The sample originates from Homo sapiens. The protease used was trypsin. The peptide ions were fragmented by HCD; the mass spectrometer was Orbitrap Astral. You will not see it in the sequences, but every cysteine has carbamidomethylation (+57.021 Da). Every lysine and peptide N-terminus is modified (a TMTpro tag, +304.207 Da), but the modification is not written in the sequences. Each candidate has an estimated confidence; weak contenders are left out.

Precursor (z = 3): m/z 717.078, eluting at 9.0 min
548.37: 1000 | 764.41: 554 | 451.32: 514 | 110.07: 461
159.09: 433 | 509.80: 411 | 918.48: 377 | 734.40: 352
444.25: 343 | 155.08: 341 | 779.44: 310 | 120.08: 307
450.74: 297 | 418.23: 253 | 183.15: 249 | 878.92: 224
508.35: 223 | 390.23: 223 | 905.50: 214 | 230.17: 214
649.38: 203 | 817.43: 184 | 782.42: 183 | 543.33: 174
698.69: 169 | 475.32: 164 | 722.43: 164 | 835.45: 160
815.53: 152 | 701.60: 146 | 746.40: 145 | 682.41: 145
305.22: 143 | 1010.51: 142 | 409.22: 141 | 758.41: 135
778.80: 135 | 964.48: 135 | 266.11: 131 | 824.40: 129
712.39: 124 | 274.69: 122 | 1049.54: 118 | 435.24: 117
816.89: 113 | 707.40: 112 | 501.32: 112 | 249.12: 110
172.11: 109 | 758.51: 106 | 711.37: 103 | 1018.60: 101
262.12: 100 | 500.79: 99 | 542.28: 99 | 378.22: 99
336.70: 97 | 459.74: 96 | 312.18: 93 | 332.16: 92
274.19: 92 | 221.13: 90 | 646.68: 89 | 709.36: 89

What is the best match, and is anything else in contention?
1) VSEGSPGMVSVGPLPK [99%]

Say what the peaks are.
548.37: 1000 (y2) | 764.41: 554 (b5) | 451.32: 514 (y1) | 110.07: 461 (unassigned)
159.09: 433 (unassigned) | 509.80: 411 (unassigned) | 918.48: 377 (b7) | 734.40: 352 (unassigned)
444.25: 343 (unassigned) | 155.08: 341 (unassigned) | 779.44: 310 (unassigned) | 120.08: 307 (unassigned)
450.74: 297 (unassigned) | 418.23: 253 (unassigned) | 183.15: 249 (unassigned) | 878.92: 224 (unassigned)
508.35: 223 (unassigned) | 390.23: 223 (unassigned) | 905.50: 214 (unassigned) | 230.17: 214 (unassigned)
649.38: 203 (unassigned) | 817.43: 184 (unassigned) | 782.42: 183 (unassigned) | 543.33: 174 (unassigned)
698.69: 169 (unassigned) | 475.32: 164 (unassigned) | 722.43: 164 (unassigned) | 835.45: 160 (unassigned)
815.53: 152 (y5) | 701.60: 146 (unassigned) | 746.40: 145 (b5-H2O) | 682.41: 145 (unassigned)
305.22: 143 (cleaved tag) | 1010.51: 142 (unassigned) | 409.22: 141 (unassigned) | 758.41: 135 (unassigned)
778.80: 135 (unassigned) | 964.48: 135 (unassigned) | 266.11: 131 (unassigned) | 824.40: 129 (unassigned)
712.39: 124 (unassigned) | 274.69: 122 (y2²⁺) | 1049.54: 118 (unassigned) | 435.24: 117 (unassigned)
816.89: 113 (unassigned) | 707.40: 112 (unassigned) | 501.32: 112 (y7²⁺) | 249.12: 110 (unassigned)
172.11: 109 (unassigned) | 758.51: 106 (y4) | 711.37: 103 (unassigned) | 1018.60: 101 (unassigned)
262.12: 100 (unassigned) | 500.79: 99 (unassigned) | 542.28: 99 (unassigned) | 378.22: 99 (unassigned)
336.70: 97 (unassigned) | 459.74: 96 (unassigned) | 312.18: 93 (unassigned) | 332.16: 92 (unassigned)
274.19: 92 (unassigned) | 221.13: 90 (unassigned) | 646.68: 89 (unassigned) | 709.36: 89 (unassigned)